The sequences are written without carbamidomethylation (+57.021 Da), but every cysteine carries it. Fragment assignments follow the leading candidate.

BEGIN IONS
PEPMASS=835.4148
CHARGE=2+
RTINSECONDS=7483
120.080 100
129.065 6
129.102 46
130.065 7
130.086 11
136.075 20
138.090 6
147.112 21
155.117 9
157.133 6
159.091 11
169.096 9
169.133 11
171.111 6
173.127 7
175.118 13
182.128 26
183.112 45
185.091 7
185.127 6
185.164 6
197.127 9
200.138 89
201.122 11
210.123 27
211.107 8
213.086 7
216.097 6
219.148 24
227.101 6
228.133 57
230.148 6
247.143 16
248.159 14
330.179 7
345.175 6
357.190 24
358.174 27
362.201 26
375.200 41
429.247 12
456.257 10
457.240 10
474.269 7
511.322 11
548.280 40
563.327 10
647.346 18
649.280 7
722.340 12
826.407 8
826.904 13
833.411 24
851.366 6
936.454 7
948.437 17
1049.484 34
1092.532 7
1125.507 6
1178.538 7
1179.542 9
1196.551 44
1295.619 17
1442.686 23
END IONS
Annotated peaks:
y1 +K: 147.112
y2 +T: 248.159
y3 +N: 362.201
y4 +W: 548.280
y5 +V: 647.346
y7 +GE: 833.411
y8 +D: 948.437
y9 +T: 1049.484
y10 +F: 1196.551
y11 +V: 1295.619
y12 +F: 1442.686
b2 +QV: 228.133
b3 +F: 375.200
b4 +V: 474.269
y1-H2O: 129.102
y1-NH3: 130.086
y2-H2O: 230.148
y3-NH3: 345.175
y10-H2O: 1178.538
b2-H2O: 210.123
b2-NH3: 211.107
b3-H2O: 357.190
b3-NH3: 358.174
b4-H2O: 456.257
b4-NH3: 457.240
a2: 200.138
p-H2O²⁺: 826.407
p-NH3²⁺: 826.904
internal NT: 216.097
internal VF-CO: 219.148
internal VF: 247.143
immonium F: 120.080
immonium W: 159.091
y10-H2O 13C: 1179.542
Interpretation: QVFVFTDGEVWNTK (99%)
Modified residues: none
Monoisotopic mass: 1668.8148 Da
Explained intensity: 73%
Bonds covered: 11 of 13
Neutral mass: 1668.815 Da

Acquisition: Origin (species): Sparus aurata. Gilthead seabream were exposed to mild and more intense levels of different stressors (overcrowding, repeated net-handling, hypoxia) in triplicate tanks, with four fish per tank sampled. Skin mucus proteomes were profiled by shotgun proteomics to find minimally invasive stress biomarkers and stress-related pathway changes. Conditions of this sample: material: skin mucus; treatment: hypoxia. Protease: trypsin. The mass spectrometer used for acquisition was Q Exactive.